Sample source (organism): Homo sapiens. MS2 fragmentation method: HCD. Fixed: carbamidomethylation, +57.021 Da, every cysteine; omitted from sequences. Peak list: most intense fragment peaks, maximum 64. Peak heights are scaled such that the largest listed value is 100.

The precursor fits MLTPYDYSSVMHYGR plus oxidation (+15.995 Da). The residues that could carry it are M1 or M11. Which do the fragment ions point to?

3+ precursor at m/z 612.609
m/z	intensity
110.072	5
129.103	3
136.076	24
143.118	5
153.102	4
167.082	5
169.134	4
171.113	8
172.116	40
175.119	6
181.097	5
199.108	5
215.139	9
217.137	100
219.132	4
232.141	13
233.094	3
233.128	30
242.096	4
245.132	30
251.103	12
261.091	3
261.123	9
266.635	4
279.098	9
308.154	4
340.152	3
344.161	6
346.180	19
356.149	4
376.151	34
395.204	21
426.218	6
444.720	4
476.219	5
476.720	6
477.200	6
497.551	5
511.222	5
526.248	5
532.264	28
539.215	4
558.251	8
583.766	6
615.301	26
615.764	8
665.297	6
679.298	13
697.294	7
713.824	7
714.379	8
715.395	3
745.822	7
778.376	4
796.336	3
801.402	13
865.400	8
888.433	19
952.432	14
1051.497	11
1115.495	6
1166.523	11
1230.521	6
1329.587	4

MLTPYDYSSVM(+15.99)HYGR, with M11 as the site. Placement on M11 fits b2 at 245.132, b3 at 346.180 and y8 at 952.432; placement on M1 does not.

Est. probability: 99%
Assigned peaks:
- 110.072: H immonium
- 136.076: Y immonium
- 171.113: TP-CO internal
- 175.119: y1
- 181.097: TP-H2O internal
- 199.108: TP internal
- 215.139: LT internal
- 217.137: a2
- 232.141: y2
- 233.094: YS-H2O internal
- 233.128: PY-CO internal
- 245.132: b2
- 251.103: YS internal
- 261.123: PY internal
- 266.635: y4 2+
- 279.098: YD internal
- 308.154: y5-CH4SO 2+
- 340.152: y5 2+
- 346.180: b3
- 376.151: PYD internal
- 395.204: y3
- 444.720: y8-CH4SO 2+
- 476.720: y8 2+
- 477.200: TPYD internal
- 497.551: y12 3+
- 526.248: y9-CH4SO 2+
- 532.264: y4
- 539.215: PYDY internal
- 558.251: y9 2+
- 583.766: y10-CH4SO 2+
- 615.301: y5-CH4SO
- 615.764: y10 2+
- 665.297: y11-CH4SO 2+
- 679.298: y5
- 697.294: y11 2+
- 713.824: y12-CH4SO 2+
- 745.822: y12 2+
- 801.402: y7-CH4SO
- 865.400: y7
- 888.433: y8-CH4SO
- 952.432: y8
- 1051.497: y9-CH4SO
- 1115.495: y9
- 1166.523: y10-CH4SO
- 1230.521: y10
- 1329.587: y11-CH4SO